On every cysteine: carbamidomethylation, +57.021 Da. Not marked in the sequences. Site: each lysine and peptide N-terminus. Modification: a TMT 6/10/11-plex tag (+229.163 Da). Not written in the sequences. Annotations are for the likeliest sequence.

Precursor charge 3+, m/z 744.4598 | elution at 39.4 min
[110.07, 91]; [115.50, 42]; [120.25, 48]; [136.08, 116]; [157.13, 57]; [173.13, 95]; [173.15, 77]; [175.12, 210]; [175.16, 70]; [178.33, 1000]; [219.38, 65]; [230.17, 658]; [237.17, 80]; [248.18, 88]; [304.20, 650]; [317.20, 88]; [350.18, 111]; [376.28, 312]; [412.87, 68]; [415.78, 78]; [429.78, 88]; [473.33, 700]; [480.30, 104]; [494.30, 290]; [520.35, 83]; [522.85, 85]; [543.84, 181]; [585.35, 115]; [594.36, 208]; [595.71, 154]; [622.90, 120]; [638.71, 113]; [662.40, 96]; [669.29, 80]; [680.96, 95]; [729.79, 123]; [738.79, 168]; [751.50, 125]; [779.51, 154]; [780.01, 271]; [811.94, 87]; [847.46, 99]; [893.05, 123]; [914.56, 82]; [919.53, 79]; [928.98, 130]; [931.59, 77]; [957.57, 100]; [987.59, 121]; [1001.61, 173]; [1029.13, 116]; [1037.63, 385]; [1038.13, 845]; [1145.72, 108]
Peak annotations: 175.12 y1, 931.59 y6, 1145.72 y8, 622.90 y9^2+, 429.78 b4^2+, 987.59 b5, 494.30 b5^2+, 543.84 b6^2+, 594.36 b7^2+, 1029.13 b13^2+, 914.56 y6-NH3, 585.35 b7-H2O^2+, 738.79 precursor-NH3^3+, 230.17 whole tag
Best candidate: KAAEEVTLQTGIKR (strong, 90%)
Modified residues: only the fixed ones | Elemental formula: C90[13C]12H178N23[15N]3O28 | Explained intensity: 26% | Organism: Homo sapiens

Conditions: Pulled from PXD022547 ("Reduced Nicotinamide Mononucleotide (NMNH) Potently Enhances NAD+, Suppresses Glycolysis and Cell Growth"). Sampled organism(s): Homo sapiens. Sample conditions: material: cultured cells. Proteolytic enzyme: trypsin. Instrument: Orbitrap Fusion Lumos (fragmentation by HCD).